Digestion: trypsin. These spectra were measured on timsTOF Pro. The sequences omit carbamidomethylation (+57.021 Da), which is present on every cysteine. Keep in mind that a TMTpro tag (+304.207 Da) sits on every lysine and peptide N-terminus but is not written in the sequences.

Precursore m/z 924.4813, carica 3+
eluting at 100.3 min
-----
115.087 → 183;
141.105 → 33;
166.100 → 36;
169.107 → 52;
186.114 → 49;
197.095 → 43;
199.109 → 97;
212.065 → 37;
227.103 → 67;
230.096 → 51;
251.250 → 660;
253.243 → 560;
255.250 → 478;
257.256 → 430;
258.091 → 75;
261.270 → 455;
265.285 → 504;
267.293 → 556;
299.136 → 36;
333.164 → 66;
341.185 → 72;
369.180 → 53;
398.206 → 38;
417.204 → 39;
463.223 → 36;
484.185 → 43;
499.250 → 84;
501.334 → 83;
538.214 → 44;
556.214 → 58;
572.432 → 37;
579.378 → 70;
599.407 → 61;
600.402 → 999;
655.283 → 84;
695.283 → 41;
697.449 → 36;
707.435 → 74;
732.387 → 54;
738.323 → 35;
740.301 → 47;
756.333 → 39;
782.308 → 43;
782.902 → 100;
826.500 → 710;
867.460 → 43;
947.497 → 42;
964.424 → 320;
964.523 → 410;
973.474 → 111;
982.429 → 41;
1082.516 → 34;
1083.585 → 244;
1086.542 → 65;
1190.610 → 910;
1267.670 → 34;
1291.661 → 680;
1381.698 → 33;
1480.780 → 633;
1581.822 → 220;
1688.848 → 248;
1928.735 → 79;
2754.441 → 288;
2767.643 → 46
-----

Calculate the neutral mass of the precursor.
It is 2770.422 Da, since (m/z − 1.00728) × 3 gives that value.

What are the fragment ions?
579.378: y2 +QK; 707.435: y3 +Q; 867.460: y4 +C; 964.523: y5 +P; 1190.610: y7 +PE; 1291.661: y8 +T; 1688.848: y12; 973.474: y14(2+) +PC; 1086.542: y16(2+) +PE; 501.334: b2 +PV; 600.402: b3 +V; 697.449: b4 +P; 826.500: b5 +E; 1083.585: b7 +PC; 1267.670: b9 +PS; 1381.698: b10 +N; 1480.780: b11 +V; 1581.822: b12 +T; 947.497: y5-NH3; 199.109: int TP; 227.103: int PE; 230.096: int PC-CO; 258.091: int PC; 299.136: int PSN; 484.185: int PEPC; 499.250: int PSNVT; 556.214: int PCPSN; 655.283: int PCPSNV; 740.301: int PEPCQQ

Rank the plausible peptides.
- PVVPEPCPSNVTPEPCQQK (99%)

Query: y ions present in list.
y2, y3, y4, y5, y7, y8, y12, y14 and y16.

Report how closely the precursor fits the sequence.
Calculated m/z: 924.4832; error: -2.1 ppm.

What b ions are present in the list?
b2, b3, b4, b5, b7, b9, b10, b11 and b12.